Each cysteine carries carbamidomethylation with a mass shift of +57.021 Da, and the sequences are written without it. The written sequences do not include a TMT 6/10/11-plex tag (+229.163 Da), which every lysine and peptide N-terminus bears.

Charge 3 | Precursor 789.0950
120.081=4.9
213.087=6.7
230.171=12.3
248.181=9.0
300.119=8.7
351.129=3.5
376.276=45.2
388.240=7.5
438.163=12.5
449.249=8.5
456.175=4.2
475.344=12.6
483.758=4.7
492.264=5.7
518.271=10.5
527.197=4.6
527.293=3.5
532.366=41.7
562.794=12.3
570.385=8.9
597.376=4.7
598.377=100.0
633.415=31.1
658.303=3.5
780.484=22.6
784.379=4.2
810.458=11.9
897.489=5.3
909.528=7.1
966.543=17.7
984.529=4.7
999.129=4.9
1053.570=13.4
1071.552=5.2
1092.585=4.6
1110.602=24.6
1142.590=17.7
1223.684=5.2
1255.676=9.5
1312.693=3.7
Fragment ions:
| m/z | ion |
|---|---|
| 376.276 | y1 +K |
| 475.344 | y2 +V |
| 532.366 | y3 +G |
| 633.415 | y4 +T |
| 780.484 | y5 +F |
| 909.528 | y6 +E |
| 966.543 | y7 +G |
| 1053.570 | y8 +S |
| 527.293 | y8 2+ |
| 1110.602 | y9 +G |
| 1223.684 | y10 +L |
| 388.240 | b2 +GT |
| 598.377 | b4 +PI |
| 810.458 | b6 +PD |
| 897.489 | b7 +S |
| 984.529 | b8 +S |
| 1071.552 | b9 +S |
| 1142.590 | b10 +A |
| 1255.676 | b11 +L |
| 1312.693 | b12 +G |
| 1092.585 | y9-H2O |
| 570.385 | a4 |
| 213.087 | internal-PD |
| 300.119 | internal-PDS |
| 120.081 | imm F |
| 230.171 | whole tag |
First choice: GTPIPDSSSALGSGEFTGVK
Chance of being right: 0.99
Close rivals: nothing close
Chemical formula: C98[13C]8H171N23[15N]2O35; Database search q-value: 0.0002; From protein: Epidermal growth factor receptor substrate 15-like 1 (Eps15l1, A0A8I6A726); Residues: 365-384; Stretches of unproven order: G1-T2, P3-I4, P5-D6

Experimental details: The sample analysed here came from Rattus norvegicus. Recorded for this sample: material: adenohypophysis; multiplexed conditions: negative control and GnRH (gonadorelin) treated. Enzyme used for proteolysis: trypsin. Note that the data were acquired on Q Exactive HF with HCD fragmentation.